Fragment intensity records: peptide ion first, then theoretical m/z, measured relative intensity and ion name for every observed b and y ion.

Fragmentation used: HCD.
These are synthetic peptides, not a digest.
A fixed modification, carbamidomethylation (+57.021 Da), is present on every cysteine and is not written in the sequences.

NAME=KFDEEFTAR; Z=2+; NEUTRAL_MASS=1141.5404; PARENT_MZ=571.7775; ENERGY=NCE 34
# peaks
175.1190 -> I=180 = y1
246.1561 -> I=50 = y2
276.1707 -> I=70 = b2
347.2037 -> I=70 = y3
391.1976 -> I=50 = b3
494.2722 -> I=230 = y4
520.2402 -> I=10 = b4
623.3148 -> I=240 = y5
649.2828 -> I=20 = b5
752.3574 -> I=450 = y6
867.3843 -> I=920 = y7
1014.4527 -> I=1000 = y8

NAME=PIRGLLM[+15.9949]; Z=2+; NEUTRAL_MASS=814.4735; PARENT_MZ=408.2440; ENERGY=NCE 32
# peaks
166.0532 -> I=1000 = y1
211.1441 -> I=40 = b2
212.6370 -> I=20 = b4++
269.1790 -> I=120 = b5++
279.1373 -> I=160 = y2
325.7210 -> I=50 = b6++
367.2452 -> I=130 = b3
424.2667 -> I=120 = b4
537.3508 -> I=800 = b5
605.3439 -> I=140 = y5
650.4348 -> I=600 = b6
718.4280 -> I=170 = y6

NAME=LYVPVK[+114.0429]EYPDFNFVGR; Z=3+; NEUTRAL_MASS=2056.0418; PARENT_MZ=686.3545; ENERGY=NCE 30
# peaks
175.1190 -> I=20 = y1
232.1404 -> I=80 = y2
277.1547 -> I=1000 = b2
331.2088 -> I=80 = y3
376.2231 -> I=90 = b3
476.2378 -> I=120 = y8++
478.2773 -> I=80 = y4
557.7695 -> I=30 = y9++
592.3202 -> I=90 = y5
733.3718 -> I=10 = b11++
739.3886 -> I=130 = y6
743.3597 -> I=120 = y11++
792.8939 -> I=30 = y12++
841.4203 -> I=520 = y13++
854.4155 -> I=70 = y7
890.9545 -> I=130 = y14++
951.4683 -> I=370 = y8
1114.5316 -> I=120 = y9
1243.5742 -> I=100 = y10
1485.7122 -> I=30 = y11